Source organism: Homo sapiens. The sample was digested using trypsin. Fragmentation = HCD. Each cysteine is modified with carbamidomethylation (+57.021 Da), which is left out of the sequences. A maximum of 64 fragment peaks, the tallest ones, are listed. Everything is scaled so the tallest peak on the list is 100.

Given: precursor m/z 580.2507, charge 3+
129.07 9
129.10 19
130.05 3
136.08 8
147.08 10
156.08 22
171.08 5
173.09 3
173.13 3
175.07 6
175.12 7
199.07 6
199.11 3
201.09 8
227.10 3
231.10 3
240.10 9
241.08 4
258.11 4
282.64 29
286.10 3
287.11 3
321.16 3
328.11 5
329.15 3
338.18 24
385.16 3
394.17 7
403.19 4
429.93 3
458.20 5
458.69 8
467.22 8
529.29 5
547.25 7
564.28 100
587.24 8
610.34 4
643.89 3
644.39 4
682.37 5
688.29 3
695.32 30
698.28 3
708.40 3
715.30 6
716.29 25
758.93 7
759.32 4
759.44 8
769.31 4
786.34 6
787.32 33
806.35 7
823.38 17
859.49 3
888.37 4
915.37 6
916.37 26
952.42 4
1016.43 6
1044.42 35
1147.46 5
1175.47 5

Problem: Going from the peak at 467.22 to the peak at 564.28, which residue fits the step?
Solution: The two peaks differ by 97.06; this matches proline (P), residue mass 97.05.

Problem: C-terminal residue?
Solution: Arginine (R)

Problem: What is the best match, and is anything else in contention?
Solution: DGREQ[Deamidated]EAEQMPEYR
ID confidence: firm, 99%
Other possibilities: none

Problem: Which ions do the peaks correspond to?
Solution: 136.08: Imm-Y; 156.08: b3-H2O++; 173.09: EA-CO internal; 175.12: y1; 199.11: PE-CO internal; 201.09: EA internal; 227.10: PE internal; 240.10: EQ-H2O internal; 258.11: EQ internal; 282.64: y4++; 321.16: y2-NH3; 338.18: y2; 385.16: b7-H2O++; 394.17: b7++; 403.19: y6-H2O++; 458.20: b4; 458.69: b8++; 467.22: y3; 547.25: y4-NH3; 564.28: y4; 587.24: b5; 688.29: a6; 695.32: y5; 698.28: b6-H2O; 716.29: b6; 759.32: a7; 769.31: b7-H2O; 787.32: b7; 806.35: y6-NH3; 823.38: y6; 888.37: a8; 916.37: b8; 952.42: y7; 1016.43: a9; 1044.42: b9; 1147.46: a10; 1175.47: b10